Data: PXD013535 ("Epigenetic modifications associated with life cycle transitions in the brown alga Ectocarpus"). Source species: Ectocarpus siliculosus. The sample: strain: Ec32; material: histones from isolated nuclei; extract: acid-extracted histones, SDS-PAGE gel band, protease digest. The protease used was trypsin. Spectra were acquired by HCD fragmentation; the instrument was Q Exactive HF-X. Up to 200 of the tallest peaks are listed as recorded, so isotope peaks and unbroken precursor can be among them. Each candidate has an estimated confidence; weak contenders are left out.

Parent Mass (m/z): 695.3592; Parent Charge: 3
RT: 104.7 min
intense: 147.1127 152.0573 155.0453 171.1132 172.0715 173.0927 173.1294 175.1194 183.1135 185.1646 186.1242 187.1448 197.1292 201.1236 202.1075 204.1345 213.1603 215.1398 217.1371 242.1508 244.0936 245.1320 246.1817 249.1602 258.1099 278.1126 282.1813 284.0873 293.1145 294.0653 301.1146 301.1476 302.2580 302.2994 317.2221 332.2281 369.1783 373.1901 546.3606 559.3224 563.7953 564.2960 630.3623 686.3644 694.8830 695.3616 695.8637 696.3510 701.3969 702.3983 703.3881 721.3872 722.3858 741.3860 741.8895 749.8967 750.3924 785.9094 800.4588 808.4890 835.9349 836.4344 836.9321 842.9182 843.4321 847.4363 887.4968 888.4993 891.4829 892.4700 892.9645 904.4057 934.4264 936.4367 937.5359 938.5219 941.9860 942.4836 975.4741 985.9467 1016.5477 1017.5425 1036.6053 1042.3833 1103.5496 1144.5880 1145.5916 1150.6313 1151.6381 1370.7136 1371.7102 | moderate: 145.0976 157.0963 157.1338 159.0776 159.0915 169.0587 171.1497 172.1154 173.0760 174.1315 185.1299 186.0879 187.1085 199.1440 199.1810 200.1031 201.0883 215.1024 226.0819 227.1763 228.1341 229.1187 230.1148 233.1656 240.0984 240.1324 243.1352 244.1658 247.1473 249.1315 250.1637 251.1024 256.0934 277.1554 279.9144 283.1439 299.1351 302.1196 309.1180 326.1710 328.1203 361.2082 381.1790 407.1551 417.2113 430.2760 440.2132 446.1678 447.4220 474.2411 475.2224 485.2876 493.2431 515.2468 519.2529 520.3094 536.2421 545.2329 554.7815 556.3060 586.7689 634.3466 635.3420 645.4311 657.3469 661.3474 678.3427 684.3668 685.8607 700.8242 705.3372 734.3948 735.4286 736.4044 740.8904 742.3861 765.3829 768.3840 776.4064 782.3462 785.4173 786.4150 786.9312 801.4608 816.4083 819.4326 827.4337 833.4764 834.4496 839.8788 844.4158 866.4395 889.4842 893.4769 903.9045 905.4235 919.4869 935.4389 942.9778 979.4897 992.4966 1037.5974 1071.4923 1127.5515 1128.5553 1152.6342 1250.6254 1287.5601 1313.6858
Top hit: GNELTAQGYNVEYVTIGKK
Conf.: high, 99%
Other contenders: nothing close
Monoisotopic mass: 2083.0586 Da; Matched intensity: 26%; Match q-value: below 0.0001; Source protein: ATP synthase gamma chain, chloroplastic (ATP, D8LBF0)
Peaks accounted for:
147.11 → y1
155.05 → b2-NH3
172.07 → b2
173.08 → b2 isotope
284.09 → b3-NH3
301.11 → b3
301.15 → int TAQ
302.12 → b3 isotope
332.23 → y3
515.25 → b5
546.36 → y5
645.43 → y6
685.86 → y12^2+
686.36 → y12^2+ isotope
695.36 → precursor^3+
740.89 → y13-H2O^2+
741.39 → y13-NH3^2+
741.89 → y13-NH3^2+ isotope
742.39 → y13-NH3^2+ 2nd isotope
749.90 → y13^2+
750.39 → y13^2+ isotope
776.41 → y14-H2O^2+
785.42 → y14^2+
808.49 → y7
827.43 → y15-NH3^2+
835.93 → y15^2+
836.43 → y15^2+ isotope
836.93 → y15^2+ 2nd isotope
892.47 → y16^2+
892.96 → y16^2+ isotope
934.43 → b9
937.54 → y8
1036.61 → y9
1150.63 → y10
1151.64 → y10 isotope
1152.63 → y10 2nd isotope
1370.71 → y12
1371.71 → y12 isotope
Another precursor seems to contribute: MLQESVAAELAAR [z=2] - y1 175.12, b2 245.13, b3 373.19, y4 430.28, y5 559.32, y7 701.40, y8 800.46, y9 887.50, y11 1144.59